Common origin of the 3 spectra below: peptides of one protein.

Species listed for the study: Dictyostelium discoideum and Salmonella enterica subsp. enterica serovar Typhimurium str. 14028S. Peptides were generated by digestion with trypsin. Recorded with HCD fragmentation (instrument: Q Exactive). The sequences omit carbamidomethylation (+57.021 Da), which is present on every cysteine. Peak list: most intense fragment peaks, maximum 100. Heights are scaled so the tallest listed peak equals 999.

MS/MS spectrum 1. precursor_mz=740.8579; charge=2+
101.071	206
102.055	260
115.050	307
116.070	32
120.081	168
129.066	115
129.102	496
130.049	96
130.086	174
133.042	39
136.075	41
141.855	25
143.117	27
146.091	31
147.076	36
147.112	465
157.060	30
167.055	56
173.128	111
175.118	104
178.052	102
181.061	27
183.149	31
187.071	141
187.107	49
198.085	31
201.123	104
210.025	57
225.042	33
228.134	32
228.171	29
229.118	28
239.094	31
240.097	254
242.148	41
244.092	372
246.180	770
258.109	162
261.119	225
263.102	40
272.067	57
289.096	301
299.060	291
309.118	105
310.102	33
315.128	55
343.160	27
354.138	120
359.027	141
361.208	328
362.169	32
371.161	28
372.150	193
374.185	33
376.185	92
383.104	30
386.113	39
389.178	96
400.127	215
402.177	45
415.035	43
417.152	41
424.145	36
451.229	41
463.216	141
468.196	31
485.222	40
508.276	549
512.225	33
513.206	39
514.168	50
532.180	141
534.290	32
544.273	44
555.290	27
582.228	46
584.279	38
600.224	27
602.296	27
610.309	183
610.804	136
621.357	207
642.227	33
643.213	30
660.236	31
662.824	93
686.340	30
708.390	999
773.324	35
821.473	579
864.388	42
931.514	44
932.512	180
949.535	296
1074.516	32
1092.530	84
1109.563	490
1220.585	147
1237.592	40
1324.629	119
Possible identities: {"GGEQCQISIFDVK": "99%"}
Assignments: 101.07 (imm Q), 102.06 (imm E), 115.05 (b2), 120.08 (imm F), 129.10 (y1-H2O), 130.09 (y1-NH3), 133.04 (imm C(cam)), 147.11 (y1), 173.13 (internal-IS-CO), 187.07 (internal-GE), 201.12 (internal-IS), 228.17 (y2-H2O), 240.10 (internal-EQ-H2O), 242.15 (internal-QI), 244.09 (b3), 246.18 (y2), 258.11 (internal-EQ), 263.10 (internal-FD), 289.10 (internal-QC), 315.13 (internal-GEQ), 354.14 (b4-H2O), 361.21 (y3), 362.17 (internal-FDV), 372.15 (b4), 376.19 (internal-IFD), 402.18 (internal-CQI), 417.15 (internal-QCQ), 463.22 (internal-SIFD), 508.28 (y4), 514.17 (b5-H2O), 532.18 (b5), 555.29 (y9^2), 610.31 (y10-H2O^2), 610.80 (y10-NH3^2), 621.36 (y5), 642.23 (b6-H2O), 643.21 (b6-NH3), 660.24 (b6), 708.39 (y6), 773.32 (b7), 821.47 (y7), 931.51 (y8-H2O), 932.51 (y8-NH3), 949.54 (y8), 1092.53 (y9-NH3), 1109.56 (y9), 1220.59 (y10-NH3)

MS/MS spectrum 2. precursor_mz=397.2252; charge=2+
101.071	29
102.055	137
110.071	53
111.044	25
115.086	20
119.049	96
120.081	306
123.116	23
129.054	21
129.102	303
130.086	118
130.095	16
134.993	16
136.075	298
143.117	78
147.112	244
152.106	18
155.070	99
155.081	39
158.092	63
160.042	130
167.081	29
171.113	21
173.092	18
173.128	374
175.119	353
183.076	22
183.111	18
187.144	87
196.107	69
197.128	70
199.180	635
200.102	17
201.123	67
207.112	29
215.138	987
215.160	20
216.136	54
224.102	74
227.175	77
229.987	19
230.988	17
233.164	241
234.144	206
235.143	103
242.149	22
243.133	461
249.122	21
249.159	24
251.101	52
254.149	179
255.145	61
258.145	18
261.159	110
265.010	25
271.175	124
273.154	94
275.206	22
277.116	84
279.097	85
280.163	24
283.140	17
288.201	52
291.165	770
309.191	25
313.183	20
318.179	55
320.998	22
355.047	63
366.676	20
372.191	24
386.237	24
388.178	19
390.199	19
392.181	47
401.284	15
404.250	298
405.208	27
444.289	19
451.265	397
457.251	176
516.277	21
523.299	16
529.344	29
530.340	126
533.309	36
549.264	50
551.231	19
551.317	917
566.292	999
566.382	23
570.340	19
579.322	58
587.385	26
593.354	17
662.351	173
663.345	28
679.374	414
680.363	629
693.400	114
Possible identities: {"LEFIGSK": "99%"}
Assignments: 102.06 (imm E), 120.08 (imm F), 129.10 (y1-H2O), 130.09 (y1-NH3), 143.12 (internal-IG-CO), 147.11 (y1), 171.11 (internal-IG), 215.14 (a2), 216.14 (y2-H2O), 233.16 (internal-FI-CO), 234.14 (y2), 243.13 (b2), 249.12 (internal-EF-CO), 258.15 (internal-IGS), 261.16 (internal-FI), 273.15 (y3-H2O), 277.12 (internal-EF), 291.17 (y3), 318.18 (internal-FIG), 372.19 (b3-H2O), 386.24 (y4-H2O), 390.20 (b3), 404.25 (y4), 533.31 (y5-H2O), 551.32 (y5), 662.35 (y6-H2O), 680.36 (y6)

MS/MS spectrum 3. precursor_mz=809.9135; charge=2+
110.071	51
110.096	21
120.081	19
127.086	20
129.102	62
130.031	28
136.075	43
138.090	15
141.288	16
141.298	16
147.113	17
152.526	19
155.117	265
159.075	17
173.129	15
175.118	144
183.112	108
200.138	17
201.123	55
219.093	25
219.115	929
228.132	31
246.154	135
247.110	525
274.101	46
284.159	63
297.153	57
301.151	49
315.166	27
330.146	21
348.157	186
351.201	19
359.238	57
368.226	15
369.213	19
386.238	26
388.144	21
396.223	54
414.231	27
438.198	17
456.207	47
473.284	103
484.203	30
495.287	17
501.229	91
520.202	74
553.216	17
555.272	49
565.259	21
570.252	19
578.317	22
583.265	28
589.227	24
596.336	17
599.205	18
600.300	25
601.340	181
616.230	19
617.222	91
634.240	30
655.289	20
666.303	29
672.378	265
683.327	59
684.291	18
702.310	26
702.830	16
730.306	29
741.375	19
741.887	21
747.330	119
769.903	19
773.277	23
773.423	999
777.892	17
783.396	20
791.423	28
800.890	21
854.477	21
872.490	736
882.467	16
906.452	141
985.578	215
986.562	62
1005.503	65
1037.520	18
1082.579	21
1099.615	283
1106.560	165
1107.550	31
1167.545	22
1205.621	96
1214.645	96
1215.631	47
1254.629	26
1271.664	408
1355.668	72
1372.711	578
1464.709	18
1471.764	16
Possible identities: {"M[Oxidation]VTGDNLVTAQNIAR": "99%"}
Assignments: 159.08 (internal-TG), 173.13 (internal-VT-CO), 175.12 (y1), 183.11 (b2-CH4SO), 201.12 (internal-VT), 219.12 (a2), 246.15 (y2), 247.11 (b2), 274.10 (internal-TGD), 284.16 (b3-CH4SO), 301.15 (internal-TAQ), 330.15 (b3-H2O), 348.16 (b3), 359.24 (y3), 388.14 (internal-TGDN), 456.21 (b5-CH4SO), 473.28 (y4), 520.20 (b5), 570.25 (b6-CH4SO), 601.34 (y5), 617.22 (b6-NH3), 672.38 (y6), 730.31 (b7-NH3), 747.33 (b7), 773.42 (y7), 854.48 (y8-H2O), 872.49 (y8), 985.58 (y9), 1099.62 (y10), 1214.65 (y11), 1254.63 (y12-NH3), 1271.66 (y12), 1372.71 (y13)
Probably co-isolated: LGGSVVTVDNVSSSVAK [z=2] - 147.11 (y1), 228.13 (b3), 315.17 (b4), 414.23 (b5), 791.42 (y8), 906.45 (y9), 1106.56 (y11)

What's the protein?
Calcium-transporting ATPase PAT1 (patA, P54678, Dictyostelium discoideum).

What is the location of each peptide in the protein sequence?
GGEQCQISIFDVK (173-185), LEFIGSK (444-450), MVTGDNLVTAQNIAR (602-616).

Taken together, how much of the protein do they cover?
The protein has 1115 residues and they cover 35 of them (3%).